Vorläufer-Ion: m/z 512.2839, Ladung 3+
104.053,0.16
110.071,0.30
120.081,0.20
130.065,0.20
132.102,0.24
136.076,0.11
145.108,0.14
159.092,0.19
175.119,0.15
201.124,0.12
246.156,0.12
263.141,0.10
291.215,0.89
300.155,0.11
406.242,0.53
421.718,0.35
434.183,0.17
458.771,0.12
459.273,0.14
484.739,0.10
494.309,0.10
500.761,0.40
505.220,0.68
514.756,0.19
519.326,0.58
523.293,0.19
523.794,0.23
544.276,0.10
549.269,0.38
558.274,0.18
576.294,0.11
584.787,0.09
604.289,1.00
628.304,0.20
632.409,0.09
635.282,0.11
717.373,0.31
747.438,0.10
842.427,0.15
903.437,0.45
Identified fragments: 291.215 is y1 +K[iTRAQ4plex] | 406.242 is y2 +D | 519.326 is y3 +L | 632.409 is y4 +I | 747.438 is y5 +D | 434.183 is b2 +[iTRAQ4plex]-C[Carbamidomethyl]E | 505.220 is b3 +A | 604.289 is b4 +V | 717.373 is b5 +I | 903.437 is b7 +AD | 576.294 is a4 | 300.155 is int. EAV | 145.108 is intact tag
Possible identities:
1. [iTRAQ4plex]-C[Carbamidomethyl]EAVIADILDK[iTRAQ4plex]	confident
Modified residues: an iTRAQ 4-plex tag on the N-terminus, carbamidomethylation on C1 and an iTRAQ 4-plex tag on K11
Formula: C61[13C]6H115N15[15N]2O21S
Theoretical neutral mass: 1533.8316 Da
Error: -1.1 ppm
Matched intensity: 51%
Bond coverage: 9 of 10
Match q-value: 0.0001
From protein: Peroxisomal multifunctional enzyme type 2 (Hsd17b4, P51660)
Protein positions: 424-434
Taxon: Mus musculus
Neutral mass: 1533.830 Da
Order taken from the database: C1-E2

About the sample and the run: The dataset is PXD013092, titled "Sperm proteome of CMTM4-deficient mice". Sample source (organism): Mus musculus. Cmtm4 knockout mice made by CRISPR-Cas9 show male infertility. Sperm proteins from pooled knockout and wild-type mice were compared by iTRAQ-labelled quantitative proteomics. Protein digestion was performed with trypsin. The peptides were measured on Q Exactive.